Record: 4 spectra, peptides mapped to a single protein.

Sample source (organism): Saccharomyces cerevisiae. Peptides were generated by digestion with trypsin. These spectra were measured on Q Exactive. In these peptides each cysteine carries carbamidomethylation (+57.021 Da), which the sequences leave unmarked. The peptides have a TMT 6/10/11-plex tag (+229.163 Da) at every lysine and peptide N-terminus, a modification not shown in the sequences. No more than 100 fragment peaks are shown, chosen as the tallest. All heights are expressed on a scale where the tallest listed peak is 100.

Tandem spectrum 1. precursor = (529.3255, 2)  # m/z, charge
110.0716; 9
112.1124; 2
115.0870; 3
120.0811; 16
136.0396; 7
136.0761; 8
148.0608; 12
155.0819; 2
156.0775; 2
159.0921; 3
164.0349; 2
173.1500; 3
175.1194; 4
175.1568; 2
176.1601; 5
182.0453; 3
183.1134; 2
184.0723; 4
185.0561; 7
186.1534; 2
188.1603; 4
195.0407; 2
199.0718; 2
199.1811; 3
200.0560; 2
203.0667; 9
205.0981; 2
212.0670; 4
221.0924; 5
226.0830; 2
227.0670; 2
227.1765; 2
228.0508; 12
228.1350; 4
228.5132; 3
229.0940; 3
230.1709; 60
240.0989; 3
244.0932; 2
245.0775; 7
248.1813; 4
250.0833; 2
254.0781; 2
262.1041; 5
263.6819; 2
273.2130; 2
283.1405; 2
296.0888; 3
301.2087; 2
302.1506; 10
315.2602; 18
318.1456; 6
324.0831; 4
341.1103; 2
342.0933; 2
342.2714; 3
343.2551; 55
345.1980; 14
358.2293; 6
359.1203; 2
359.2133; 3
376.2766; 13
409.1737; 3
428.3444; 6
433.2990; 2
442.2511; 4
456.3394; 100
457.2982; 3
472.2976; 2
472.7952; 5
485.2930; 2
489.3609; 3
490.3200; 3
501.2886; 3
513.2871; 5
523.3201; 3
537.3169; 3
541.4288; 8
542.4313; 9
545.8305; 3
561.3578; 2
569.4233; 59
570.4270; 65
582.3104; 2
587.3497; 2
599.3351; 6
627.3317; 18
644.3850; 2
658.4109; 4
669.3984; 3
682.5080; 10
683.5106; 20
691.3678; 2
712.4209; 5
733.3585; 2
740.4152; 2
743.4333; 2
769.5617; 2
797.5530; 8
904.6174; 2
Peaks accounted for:
148.0608 y1 +E
262.1041 y2 +N
343.2551 b1 +I
456.3394 b2 +L
569.4233 b3 +I
682.5080 b4 +L
244.0932 y2-H2O
245.0775 y2-NH3
359.1203 y3-NH3
315.2602 a1
428.3444 a2
541.4288 a3
230.1709 tag ion
Best hit: ILILNNE
Assignment confidence: 95%

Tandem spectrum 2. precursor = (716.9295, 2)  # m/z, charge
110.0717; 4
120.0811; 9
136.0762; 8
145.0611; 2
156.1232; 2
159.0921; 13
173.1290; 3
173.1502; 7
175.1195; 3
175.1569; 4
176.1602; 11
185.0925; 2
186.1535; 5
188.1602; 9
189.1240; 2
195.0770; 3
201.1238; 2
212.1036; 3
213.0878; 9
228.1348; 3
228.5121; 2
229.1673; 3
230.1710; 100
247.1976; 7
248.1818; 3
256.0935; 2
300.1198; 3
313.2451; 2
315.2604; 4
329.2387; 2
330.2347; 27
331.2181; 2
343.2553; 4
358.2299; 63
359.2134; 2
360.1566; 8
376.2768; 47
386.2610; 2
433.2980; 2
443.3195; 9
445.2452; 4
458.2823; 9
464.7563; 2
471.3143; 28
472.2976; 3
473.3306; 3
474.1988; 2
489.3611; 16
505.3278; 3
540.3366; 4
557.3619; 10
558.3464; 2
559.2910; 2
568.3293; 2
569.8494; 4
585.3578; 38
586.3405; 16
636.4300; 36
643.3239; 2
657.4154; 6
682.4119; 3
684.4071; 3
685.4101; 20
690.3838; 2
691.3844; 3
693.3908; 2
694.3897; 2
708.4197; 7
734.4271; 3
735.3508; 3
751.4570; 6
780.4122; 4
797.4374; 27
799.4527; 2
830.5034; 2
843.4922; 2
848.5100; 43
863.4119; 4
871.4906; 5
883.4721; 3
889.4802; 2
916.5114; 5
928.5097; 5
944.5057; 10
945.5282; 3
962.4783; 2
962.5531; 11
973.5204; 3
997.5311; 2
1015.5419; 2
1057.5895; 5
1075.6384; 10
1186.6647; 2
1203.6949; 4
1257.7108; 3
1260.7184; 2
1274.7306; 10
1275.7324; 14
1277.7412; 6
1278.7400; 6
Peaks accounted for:
376.2768 y1 +K
489.3611 y2 +I
636.4300 y3 +F
751.4570 y4 +D
848.5100 y5 +P
962.5531 y6 +N
1075.6384 y7 +L
358.2299 b1 +Q
471.3143 b2 +L
585.3578 b3 +N
682.4119 b4 +P
797.4374 b5 +D
944.5057 b6 +F
1057.5895 b7 +I
734.4271 y4-NH3
830.5034 y5-H2O
945.5282 y6-NH3
568.3293 b3-NH3
780.4122 b5-NH3
330.2347 a1
443.3195 a2
557.3619 a3
916.5114 a6
708.4197 precursor-NH3++
185.0925 int PD-CO
212.1036 int NP
213.0878 int PD
228.1348 int LN
360.1566 int PDF
474.1988 int NPDF
120.0811 imm(F)
230.1710 tag ion
Best hit: QLNPDFIK
Assignment confidence: 99%

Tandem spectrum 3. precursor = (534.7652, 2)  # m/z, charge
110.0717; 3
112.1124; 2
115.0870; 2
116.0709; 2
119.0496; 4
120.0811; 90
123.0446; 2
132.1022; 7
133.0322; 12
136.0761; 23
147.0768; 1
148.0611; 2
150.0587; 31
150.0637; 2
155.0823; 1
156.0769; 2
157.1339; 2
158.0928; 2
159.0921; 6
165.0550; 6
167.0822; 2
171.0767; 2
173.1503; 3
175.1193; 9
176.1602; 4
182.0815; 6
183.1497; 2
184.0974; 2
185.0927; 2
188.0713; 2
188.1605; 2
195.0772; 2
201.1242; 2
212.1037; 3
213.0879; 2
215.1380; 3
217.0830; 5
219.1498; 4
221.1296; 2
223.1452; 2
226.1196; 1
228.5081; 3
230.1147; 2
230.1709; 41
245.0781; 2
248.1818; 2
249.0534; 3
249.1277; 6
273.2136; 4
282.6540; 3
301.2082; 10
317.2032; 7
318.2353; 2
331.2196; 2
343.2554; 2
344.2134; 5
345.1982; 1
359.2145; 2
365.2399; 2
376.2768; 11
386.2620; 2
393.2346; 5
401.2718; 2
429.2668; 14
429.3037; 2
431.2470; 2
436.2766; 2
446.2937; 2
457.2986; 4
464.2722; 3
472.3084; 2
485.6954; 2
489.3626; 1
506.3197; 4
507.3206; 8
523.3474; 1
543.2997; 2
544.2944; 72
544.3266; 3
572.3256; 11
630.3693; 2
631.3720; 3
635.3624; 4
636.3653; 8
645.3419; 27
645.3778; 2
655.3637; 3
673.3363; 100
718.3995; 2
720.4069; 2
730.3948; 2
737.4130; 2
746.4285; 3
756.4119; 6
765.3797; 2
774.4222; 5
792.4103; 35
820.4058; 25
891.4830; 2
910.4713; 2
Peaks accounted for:
150.0587 y1 +M
249.1277 y2 +V
301.2082 b1 +A
429.2668 b2 +Q
544.2944 b3 +D
673.3363 b4 +E
820.4058 b5 +F
273.2136 a1
401.2718 a2
645.3419 a4
792.4103 a5
217.0830 int DE-CO
245.0781 int DE
120.0811 imm(F)
230.1709 tag ion
Best hit: AQDEFVM
Assignment confidence: 95%

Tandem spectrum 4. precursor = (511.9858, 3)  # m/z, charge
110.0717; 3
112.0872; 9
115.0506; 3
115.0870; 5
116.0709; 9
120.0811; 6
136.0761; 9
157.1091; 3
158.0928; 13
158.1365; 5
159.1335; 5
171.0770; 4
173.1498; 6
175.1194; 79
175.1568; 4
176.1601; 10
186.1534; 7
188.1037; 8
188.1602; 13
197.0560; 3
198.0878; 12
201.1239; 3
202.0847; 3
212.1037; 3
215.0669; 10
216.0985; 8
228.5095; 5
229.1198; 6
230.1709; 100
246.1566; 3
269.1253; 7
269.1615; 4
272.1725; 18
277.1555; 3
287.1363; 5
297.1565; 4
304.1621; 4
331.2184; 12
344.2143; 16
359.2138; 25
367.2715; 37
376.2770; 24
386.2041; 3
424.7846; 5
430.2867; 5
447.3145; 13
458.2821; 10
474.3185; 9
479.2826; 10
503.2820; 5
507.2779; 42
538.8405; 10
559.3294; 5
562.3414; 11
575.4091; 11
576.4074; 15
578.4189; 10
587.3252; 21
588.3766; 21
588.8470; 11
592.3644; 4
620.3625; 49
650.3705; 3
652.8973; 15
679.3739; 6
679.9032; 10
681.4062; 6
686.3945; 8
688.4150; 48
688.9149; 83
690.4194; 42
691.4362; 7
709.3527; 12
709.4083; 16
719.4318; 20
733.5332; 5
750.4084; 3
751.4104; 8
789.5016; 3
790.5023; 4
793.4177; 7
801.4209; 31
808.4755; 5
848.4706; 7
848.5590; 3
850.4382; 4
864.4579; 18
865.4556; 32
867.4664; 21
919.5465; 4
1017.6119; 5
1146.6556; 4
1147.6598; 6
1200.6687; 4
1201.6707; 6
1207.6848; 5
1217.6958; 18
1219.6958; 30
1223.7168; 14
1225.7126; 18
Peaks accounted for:
376.2770 y1 +K
733.5332 y2 +K
367.2715 y2++
848.5590 y3 +D
424.7846 y3++
474.3185 y4++ +V
538.8405 y5++ +E
588.3766 y6++ +V
359.2138 b1 +E
458.2821 b2 +V
587.3252 b3 +E
686.3945 b4 +V
801.4209 b5 +D
331.2184 a1
430.2867 a2
559.3294 a3
230.1709 tag ion
Best hit: EVEVDKK
Assignment confidence: 99%

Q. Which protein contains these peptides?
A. Acetolactate synthase catalytic subunit, mitochondrial (ILV2, P07342).

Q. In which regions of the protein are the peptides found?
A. AQDEFVM (280-286), ILILNNE (572-578), QLNPDFIK (600-607), EVEVDKK (642-648).

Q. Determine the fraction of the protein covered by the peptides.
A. A total of 29 of 687 residues (4%).